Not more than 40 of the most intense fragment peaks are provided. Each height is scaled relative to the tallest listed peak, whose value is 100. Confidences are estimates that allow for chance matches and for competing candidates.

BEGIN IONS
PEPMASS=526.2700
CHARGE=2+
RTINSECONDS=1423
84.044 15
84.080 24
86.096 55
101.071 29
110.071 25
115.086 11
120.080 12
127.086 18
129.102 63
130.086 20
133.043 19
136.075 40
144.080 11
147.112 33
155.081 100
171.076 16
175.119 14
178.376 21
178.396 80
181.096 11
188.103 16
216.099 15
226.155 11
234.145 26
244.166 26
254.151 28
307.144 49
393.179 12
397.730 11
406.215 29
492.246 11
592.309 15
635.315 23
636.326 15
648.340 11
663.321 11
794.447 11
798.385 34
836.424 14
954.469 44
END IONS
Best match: PGVYTNLC[Carbamidomethyl]K (45%) or PGVYTQVC[Carbamidomethyl]K (35%) or other (20%)
Observed mass: 1050.525 Da
Ions assigned for the first candidate: 155.081: b2; 129.102: y1-H2O; 86.096: L/I immonium; 307.144: y2; 954.469: y8; 136.075: Y immonium; 798.385: y6; 147.112: y1; 254.151: b3; 84.080: K-NH3 immonium; 635.315: y5; 130.086: y1-NH3; 133.043: C(cam) immonium; 127.086: a2; 188.103: int TN-CO; 216.099: int TN; 226.155: a3; 492.246: int YTNL

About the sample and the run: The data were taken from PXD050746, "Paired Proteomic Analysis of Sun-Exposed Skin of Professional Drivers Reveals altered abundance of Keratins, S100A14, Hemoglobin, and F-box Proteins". Origin (species): Homo sapiens. Sample conditions: material: facial skin (microdermabrasion sample). Protease: trypsin. Fragment spectra were generated by HCD and measured on Orbitrap Fusion Lumos.